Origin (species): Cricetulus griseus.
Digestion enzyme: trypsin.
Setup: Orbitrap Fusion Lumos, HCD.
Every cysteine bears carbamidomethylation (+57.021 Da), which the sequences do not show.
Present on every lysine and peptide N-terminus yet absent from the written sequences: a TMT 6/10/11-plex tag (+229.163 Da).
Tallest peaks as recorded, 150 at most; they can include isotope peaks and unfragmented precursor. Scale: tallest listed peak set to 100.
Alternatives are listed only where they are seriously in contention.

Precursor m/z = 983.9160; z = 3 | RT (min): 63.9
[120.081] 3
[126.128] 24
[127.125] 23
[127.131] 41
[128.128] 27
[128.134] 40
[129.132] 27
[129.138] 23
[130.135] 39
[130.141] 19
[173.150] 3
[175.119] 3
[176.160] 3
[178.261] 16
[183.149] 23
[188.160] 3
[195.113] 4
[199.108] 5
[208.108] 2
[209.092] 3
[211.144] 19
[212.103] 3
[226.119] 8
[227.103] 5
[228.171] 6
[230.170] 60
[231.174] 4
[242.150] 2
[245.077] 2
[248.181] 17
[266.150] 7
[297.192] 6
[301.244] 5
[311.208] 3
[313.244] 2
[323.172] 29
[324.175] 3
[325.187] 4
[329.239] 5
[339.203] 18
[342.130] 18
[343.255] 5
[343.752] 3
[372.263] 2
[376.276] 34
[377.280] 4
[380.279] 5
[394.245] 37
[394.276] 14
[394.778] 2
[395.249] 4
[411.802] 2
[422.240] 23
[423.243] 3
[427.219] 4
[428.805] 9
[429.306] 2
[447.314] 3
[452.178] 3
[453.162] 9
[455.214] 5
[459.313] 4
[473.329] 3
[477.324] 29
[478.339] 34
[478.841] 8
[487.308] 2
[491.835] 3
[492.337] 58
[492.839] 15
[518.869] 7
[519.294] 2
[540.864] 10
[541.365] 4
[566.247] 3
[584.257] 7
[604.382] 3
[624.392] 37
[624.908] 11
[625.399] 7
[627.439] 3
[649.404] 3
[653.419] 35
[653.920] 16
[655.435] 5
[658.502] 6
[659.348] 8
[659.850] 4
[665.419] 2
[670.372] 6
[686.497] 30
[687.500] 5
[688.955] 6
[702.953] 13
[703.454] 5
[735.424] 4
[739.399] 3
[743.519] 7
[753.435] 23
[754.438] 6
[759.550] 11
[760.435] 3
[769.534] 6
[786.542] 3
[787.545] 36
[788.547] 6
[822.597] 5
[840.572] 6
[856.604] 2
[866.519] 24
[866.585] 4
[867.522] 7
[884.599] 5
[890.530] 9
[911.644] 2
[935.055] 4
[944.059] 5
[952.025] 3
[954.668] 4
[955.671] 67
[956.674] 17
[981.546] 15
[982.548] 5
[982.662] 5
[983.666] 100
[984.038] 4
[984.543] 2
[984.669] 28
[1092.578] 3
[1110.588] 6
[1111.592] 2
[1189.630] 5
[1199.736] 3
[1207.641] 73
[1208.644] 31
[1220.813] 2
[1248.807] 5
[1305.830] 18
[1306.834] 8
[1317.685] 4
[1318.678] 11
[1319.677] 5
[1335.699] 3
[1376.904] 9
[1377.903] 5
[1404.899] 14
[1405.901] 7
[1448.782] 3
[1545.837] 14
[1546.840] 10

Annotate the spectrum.
376.28 y1, 477.32 y2, 624.39 y3, 753.44 y4, 866.52 y5, 981.55 y6, 1110.59 y7, 1207.64 y8, 1335.70 y9, 1448.78 y10, 1545.84 y11, 329.24 b1, 686.50 b2, 787.55 b3, 394.28 b3++, 884.60 b4, 492.34 b5++, 540.86 b6++, 1248.81 b8, 624.91 b8++, 1305.83 b9, 653.42 b9++, 1404.90 b10, 702.95 b10++, 459.31 y2-H2O, 735.42 y4-H2O, 1092.58 y7-H2O, 1189.63 y8-H2O, 1317.69 y9-H2O, 1318.68 y9-NH3, 659.35 y9-H2O++, 769.53 b3-H2O, 866.59 b4-H2O, 301.24 a1, 658.50 a2, 759.55 a3, 856.60 a4, 1220.81 a8, 1376.90 a10, 183.15 int(PL-CO), 195.11 int(PP), 199.11 int(TP), 209.09 int(PE-H2O), 211.14 int(PL), 226.12 int(QP), 227.10 int(PE), 242.15 int(LQ), 245.08 int(ED), 266.15 int(PPA), 323.17 int(PPAG), 325.19 int(PAGV), 339.20 int(PLQ), 342.13 int(PED), 422.24 int(PPAGV), 455.21 int(PEDL), 519.29 int(PVPPAG), 584.26 int(PEDLE), 655.44 int(KTPV), 120.08 F immonium, 230.17 intact tag, 126.13 reporter ion, 127.13 reporter ion, 127.13 reporter ion, 128.13 reporter ion, 128.13 reporter ion, 129.13 reporter ion, 129.14 reporter ion, 130.14 reporter ion, 130.14 reporter ion, 231.17 intact tag isotope, 324.18 int(PPAG) isotope, 377.28 y1 isotope, 394.78 b3++ isotope, 423.24 int(PPAGV) isotope, 492.84 b5++ isotope, 541.37 b6++ isotope, 625.40 y3 isotope, 653.92 b9++ isotope, 659.85 y9-H2O++ isotope, 687.50 b2 isotope, 703.45 b10++ isotope, 754.44 y4 isotope, 788.55 b3 isotope, 867.52 y5 isotope, 982.55 y6 isotope, 1111.59 y7 isotope, 1208.64 y8 isotope, 1306.83 b9 isotope, 1319.68 y9-NH3 isotope, 1377.90 a10 isotope, 1405.90 b10 isotope, 1546.84 y11 isotope

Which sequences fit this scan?
VKTPVPPAGVPLQPEDLEFTK, probability 99%